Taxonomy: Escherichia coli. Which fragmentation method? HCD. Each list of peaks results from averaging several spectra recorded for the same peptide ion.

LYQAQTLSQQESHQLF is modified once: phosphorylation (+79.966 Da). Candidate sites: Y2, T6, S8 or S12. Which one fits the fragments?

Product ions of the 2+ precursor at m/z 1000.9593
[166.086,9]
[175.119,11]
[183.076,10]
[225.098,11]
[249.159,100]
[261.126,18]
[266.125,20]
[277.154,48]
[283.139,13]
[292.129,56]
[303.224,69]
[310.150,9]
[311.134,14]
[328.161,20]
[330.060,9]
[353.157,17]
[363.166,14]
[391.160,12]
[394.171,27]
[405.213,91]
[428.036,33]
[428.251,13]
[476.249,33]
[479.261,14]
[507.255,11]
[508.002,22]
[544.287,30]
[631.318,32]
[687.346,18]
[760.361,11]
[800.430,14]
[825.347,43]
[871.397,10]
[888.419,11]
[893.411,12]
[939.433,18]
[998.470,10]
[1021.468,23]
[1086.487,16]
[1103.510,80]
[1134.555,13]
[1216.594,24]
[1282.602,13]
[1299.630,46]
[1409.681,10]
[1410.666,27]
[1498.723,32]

A fit to y9 at 1103.510 and y10 at 1216.594 is obtained with T6 and not with S8. Localization to T6 is in line with b2 at 277.154, b3 at 405.213 and b4 at 476.249; localization to Y2 is not. On the basis of y5 at 631.318, y9 at 1103.510 and y10 at 1216.594, the site that fits is T6, not S12. The position is T6, as in LYQAQT[Phospho]LSQQESHQLF.

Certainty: 0.99
Fragment ions: a2 249.159, b3 405.213, y9 1103.510, internal-YQ 292.129, b2 277.154, y11-H3PO4 1299.630, b4 476.249, y5 631.318, y13-H3PO4 1498.723, y4 544.287, y10 1216.594, internal-HQ 266.125, internal-QAQ 328.161, b6-H3PO4 687.346, internal-SHQ 353.157, y9-NH3 1086.487, internal-YQA 363.166, b7-H3PO4 800.430, internal-SH 225.098, y6 760.361, y7 888.419, y7-NH3 871.397, y8-H2O 998.470, y1 166.086